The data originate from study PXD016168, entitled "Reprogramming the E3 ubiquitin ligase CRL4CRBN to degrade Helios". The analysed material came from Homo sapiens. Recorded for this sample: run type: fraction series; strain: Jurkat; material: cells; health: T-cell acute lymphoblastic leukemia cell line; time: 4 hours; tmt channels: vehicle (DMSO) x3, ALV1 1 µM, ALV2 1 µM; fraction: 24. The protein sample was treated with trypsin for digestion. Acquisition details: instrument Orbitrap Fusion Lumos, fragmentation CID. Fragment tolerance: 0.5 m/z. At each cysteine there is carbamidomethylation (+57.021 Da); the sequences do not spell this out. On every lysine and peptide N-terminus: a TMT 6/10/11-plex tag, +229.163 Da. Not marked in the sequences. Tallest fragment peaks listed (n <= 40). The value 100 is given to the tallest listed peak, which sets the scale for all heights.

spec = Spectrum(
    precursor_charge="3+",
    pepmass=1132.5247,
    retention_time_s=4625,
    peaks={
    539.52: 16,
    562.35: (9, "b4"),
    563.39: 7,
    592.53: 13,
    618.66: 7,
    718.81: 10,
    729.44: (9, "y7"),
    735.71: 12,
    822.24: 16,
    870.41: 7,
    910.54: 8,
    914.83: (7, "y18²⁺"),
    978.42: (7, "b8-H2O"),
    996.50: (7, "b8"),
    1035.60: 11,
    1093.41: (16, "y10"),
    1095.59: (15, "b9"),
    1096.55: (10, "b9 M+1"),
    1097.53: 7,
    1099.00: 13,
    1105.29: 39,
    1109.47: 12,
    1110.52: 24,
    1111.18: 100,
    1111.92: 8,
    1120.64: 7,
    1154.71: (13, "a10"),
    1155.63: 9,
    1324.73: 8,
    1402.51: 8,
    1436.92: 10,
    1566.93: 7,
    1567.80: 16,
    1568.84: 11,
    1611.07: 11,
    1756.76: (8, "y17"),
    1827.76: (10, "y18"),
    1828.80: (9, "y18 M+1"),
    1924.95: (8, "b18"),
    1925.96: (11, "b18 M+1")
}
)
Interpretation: SSASPYSSVSASLIAN(deam)GDSTSTCGM(ox)HSSGVSR isolated at M+2 (70%); alternatively SSASPYSSVSASLIANGDSTSTCGM(ox)HSSGVSR isolated at M+3 (20%)
Deamidation and a 13C precursor both add about 1 Da.
Protein's organism: Homo sapiens